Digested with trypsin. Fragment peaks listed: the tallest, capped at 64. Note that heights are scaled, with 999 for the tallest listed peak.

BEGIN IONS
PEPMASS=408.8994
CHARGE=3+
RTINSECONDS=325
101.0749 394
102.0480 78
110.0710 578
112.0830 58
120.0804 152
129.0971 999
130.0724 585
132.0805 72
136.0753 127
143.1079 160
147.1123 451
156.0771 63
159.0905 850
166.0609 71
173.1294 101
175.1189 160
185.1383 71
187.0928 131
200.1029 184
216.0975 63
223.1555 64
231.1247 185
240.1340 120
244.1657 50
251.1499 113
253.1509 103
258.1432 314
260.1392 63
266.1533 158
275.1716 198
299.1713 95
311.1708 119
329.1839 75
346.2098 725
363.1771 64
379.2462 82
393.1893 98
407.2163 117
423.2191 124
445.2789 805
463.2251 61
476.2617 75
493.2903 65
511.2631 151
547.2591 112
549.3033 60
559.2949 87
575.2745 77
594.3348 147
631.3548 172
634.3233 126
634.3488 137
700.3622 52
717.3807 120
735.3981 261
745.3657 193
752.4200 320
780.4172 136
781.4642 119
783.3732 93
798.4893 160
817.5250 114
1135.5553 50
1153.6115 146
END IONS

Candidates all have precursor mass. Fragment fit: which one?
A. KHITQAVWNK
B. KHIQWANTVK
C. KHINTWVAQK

KHINTWVAQK (C). The b and y ions that match come to 2 for A, 2 for B and 9 for C.

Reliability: 0.99
What each peak is: [(159.0905, "Imm-W"), (445.2789, "y4"), (346.2098, "y3"), (110.0710, "Imm-H"), (147.1123, "y1"), (752.4200, "a6"), (258.1432, "y2-NH3"), (275.1716, "y2"), (631.3548, "y5"), (594.3348, "b5"), (780.4172, "b6"), (299.1713, "internal VAQ"), (379.2462, "b3"), (476.2617, "b4-NH3"), (329.1839, "y3-NH3"), (493.2903, "b4")]